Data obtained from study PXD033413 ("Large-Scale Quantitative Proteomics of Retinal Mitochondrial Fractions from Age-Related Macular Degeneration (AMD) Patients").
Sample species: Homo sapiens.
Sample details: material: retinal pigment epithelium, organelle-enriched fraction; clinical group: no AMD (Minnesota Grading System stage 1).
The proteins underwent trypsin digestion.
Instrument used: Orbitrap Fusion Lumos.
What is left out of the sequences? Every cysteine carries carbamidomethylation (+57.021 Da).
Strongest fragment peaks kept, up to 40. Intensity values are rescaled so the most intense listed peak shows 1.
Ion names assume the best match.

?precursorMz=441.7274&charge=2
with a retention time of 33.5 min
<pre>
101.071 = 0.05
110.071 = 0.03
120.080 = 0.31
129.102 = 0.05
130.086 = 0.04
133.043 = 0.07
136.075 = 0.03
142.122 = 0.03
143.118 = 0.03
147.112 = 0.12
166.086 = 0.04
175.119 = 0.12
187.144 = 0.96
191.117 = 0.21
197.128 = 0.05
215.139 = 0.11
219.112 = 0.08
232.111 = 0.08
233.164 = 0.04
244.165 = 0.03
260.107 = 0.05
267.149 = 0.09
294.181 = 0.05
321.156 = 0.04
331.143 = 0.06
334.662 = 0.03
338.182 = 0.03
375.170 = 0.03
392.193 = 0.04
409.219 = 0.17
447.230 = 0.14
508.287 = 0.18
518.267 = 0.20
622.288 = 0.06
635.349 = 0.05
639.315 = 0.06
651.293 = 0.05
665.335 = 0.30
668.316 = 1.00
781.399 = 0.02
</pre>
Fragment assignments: 175.119: y1 +R; 338.182: y2 +Y; 409.219: y3 +A; 508.287: y4 +V; 668.316: y5 +C; 334.662: y5++; 781.399: y6 +I; 215.139: b2 +TI; 375.170: b3 +C; 321.156: y2-NH3; 392.193: y3-NH3; 651.293: y5-NH3; 197.128: b2-H2O; 187.144: a2; 232.111: CV-CO internal; 260.107: CV internal; 331.143: CVA internal; 133.043: C(cam) immonium; 136.075: Y immonium
Top candidate: TICVAYR
Confidence: 0.99
Theoretical neutral mass: 881.4429 Da | Share of listed intensity explained: 61% | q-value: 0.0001 | Species: Homo sapiens | Measured neutral mass: 881.440 Da | Residues the ladder does not order: none